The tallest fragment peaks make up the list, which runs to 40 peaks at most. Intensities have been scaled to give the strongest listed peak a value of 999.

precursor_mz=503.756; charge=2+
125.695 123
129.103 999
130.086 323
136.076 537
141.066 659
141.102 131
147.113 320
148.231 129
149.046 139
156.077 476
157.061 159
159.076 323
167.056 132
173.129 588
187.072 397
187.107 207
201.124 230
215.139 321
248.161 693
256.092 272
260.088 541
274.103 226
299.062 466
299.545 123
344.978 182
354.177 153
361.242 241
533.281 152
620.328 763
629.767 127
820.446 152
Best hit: ADSISGDITK (99%)
Mods: none; Formula: C41H71N11O18; Calculated mass: 1005.4979 Da; Explained intensity: 51%; Bond coverage: 6 of 9; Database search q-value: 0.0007; Neutral mass: 1005.497 Da
Ion assignments: 129.103 is y1-H2O; 130.086 is y1-NH3; 147.113 is y1; 159.076 is a2; 187.072 is b2; 248.161 is y2; 256.092 is b3-H2O; 260.088 is int. SGD; 274.103 is b3; 361.242 is y3; 620.328 is y6; 820.446 is y8

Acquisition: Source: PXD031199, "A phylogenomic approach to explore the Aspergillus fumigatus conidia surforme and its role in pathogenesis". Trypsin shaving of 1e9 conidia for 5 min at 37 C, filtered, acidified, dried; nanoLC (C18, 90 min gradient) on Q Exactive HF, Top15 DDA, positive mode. Conditions of this sample: material: conidial surface peptides (trypsin shaving); medium: potato dextrose agar. Cleavage enzyme: trypsin. Tandem mass spectra were obtained on Q Exactive HF.